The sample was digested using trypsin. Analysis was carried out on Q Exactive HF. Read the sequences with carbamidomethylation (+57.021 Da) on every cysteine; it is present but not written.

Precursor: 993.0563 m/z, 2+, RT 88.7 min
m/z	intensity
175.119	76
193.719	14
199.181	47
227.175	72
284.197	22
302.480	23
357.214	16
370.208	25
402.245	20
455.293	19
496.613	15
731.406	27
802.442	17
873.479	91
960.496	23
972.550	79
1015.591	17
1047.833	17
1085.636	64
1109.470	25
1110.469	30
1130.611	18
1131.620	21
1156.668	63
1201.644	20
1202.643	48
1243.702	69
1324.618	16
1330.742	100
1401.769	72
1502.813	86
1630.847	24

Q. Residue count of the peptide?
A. Its length is 22 residues.

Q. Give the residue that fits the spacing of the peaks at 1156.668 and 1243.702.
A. Taking the difference yields 87.034, in agreement with serine (S), residue mass 87.032.

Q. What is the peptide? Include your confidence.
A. ILGAGATASSALVAASELGAVR, 99%

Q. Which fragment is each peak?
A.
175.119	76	y1
193.719	14	?
199.181	47	a2
227.175	72	b2
284.197	22	b3
302.480	23	?
357.214	16	?
370.208	25	?
402.245	20	y4
455.293	19	?
496.613	15	?
731.406	27	y7
802.442	17	y8
873.479	91	y9
960.496	23	?
972.550	79	y10
1015.591	17	?
1047.833	17	?
1085.636	64	y11
1109.470	25	?
1110.469	30	?
1130.611	18	?
1131.620	21	?
1156.668	63	y12
1201.644	20	?
1202.643	48	?
1243.702	69	y13
1324.618	16	?
1330.742	100	y14
1401.769	72	y15
1502.813	86	y16
1630.847	24	?

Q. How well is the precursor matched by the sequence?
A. The theoretical value, m/z 993.0549, yields a relative error of +1.4 ppm.

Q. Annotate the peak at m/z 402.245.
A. Ion: y4. m/z: 402.245. Corresponds to the last 4 residues (GAVR), charge 1+.

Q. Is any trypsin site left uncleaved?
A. No missed sites.

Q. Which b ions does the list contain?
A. b2 and b3.